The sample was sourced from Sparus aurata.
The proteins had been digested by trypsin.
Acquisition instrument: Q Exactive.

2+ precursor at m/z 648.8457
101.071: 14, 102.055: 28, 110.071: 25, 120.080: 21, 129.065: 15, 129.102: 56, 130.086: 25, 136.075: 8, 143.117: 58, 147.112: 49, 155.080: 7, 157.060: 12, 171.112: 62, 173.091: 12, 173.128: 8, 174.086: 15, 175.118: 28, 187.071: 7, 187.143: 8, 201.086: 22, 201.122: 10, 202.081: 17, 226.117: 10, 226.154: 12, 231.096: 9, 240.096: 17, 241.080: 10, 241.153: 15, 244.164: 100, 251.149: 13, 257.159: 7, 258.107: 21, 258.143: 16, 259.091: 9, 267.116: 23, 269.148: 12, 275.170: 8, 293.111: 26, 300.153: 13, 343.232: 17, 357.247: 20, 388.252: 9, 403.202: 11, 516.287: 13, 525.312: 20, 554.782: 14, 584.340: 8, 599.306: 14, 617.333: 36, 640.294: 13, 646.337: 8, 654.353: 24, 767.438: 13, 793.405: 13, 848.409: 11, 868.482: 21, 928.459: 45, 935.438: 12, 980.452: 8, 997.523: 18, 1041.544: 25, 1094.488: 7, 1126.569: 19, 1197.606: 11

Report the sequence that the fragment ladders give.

The neutral mass is 1295.677 Da for the 2+ precursor at m/z 648.8457.

y ions, from the C-terminus, starting at water plus a proton (19.018):
y1 147.112: +128.094 = K
y2 275.170: +128.058 = Q
y3 388.252: +113.082 = L/I
y4 525.312: +137.060 = H
y5 654.353: +129.041 = E
y6 767.438: +113.085 = L/I
y7 868.482: +101.044 = T
y8 997.523: +129.041 = E
y9 1126.569: +129.046 = E
y10 1197.606: +71.037 = A
Gap between the last y ion and the whole peptide (MH+): 99.08 = V

Stepping through the b ions from the N-terminus, beginning from a proton (1.007):
b2 171.112: +170.105 = possibly A + V, or G + L/I (order not shown)
b3 300.153: +129.041 = E

The matching sequence is VAEETIEHLQK, which has a calculated mass of 1295.672 Da. The ladders do not distinguish L from I.

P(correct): 99%
Ion assignments: 147.11 [y1], 275.17 [y2], 388.25 [y3], 525.31 [y4], 654.35 [y5], 767.44 [y6], 868.48 [y7], 997.52 [y8], 1126.57 [y9], 1197.61 [y10], 599.31 [y10++], 171.11 [b2], 300.15 [b3], 129.10 [y1-H2O], 130.09 [y1-NH3], 257.16 [y2-H2O], 258.14 [y2-NH3], 554.78 [y9-H2O++], 143.12 [a2], 101.07 [Imm-Q], 102.06 [Imm-E], 110.07 [Imm-H]